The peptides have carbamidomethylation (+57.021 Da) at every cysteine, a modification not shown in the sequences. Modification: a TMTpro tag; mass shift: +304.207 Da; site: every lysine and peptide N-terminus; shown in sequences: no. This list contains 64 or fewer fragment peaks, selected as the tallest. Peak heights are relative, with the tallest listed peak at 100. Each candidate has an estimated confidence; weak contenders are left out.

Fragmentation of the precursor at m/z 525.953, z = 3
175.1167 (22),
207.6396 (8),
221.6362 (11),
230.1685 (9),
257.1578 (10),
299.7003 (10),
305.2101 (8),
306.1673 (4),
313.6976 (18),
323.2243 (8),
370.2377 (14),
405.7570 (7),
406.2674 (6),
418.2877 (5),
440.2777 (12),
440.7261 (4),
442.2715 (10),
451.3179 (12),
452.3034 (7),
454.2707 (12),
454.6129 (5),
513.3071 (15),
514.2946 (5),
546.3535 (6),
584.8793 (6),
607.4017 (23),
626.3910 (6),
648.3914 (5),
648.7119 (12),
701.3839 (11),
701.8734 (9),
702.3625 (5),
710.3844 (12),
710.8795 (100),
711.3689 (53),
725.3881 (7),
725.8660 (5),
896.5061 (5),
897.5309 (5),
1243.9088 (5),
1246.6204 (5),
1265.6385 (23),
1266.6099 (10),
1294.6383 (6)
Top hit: HALLANGSVM[+15.9949]SR, probability 98%
Modifications: oxidation on M10
Calculated monoisotopic mass: 1574.8524 Da
Backbone bonds with an ion: 6 of 11
Observed mass: 1574.837 Da
Fragment annotation:
175.1167 → y(1)
313.6976 → b(3)^2
513.3071 → b(2)
370.2377 → b(4)^2
454.2707 → b(6)-17^2
701.3839 → b(11)^2
221.6362 → b(1)^2
442.2715 → b(1)
257.1578 → b(2)^2
305.2101 → tag ion
405.7570 → b(5)^2
626.3910 → b(3)

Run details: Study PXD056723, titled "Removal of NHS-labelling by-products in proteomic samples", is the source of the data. The study covers Homo sapiens and Bos taurus. The study develops a post-labelling treatment to reverse over-labelling of serine, threonine and tyrosine residues by NHS-ester isobaric (TMT) reagents, aiming to improve identification and quantitation. A BSA/casein digest was treated with methanol, ammonium hydroxide, hydroxylamine or methylamine, and TMTpro-labelled Expi293 human cell peptides were quenched with Tris, hydroxylamine or methylamine, then pooled and phospho-enriched to test compatibility with phosphopeptides. Tryptic digests labelled with TMTpro, quenched/treated with Tris, hydroxylamine or methylamine (or methanol, ammonium hydroxide for protein mix, 3 h); channels pooled and phosphopeptides enriched with magnetic Zr IMAC beads; LC-MS/MS on Orbitrap Ascend. Experimental condition: strain: Expi293; material: cell line tryptic peptides; treatment: Tris quench. Proteins were proteolysed with trypsin. MS2 spectra: HCD, acquired on Orbitrap Ascend.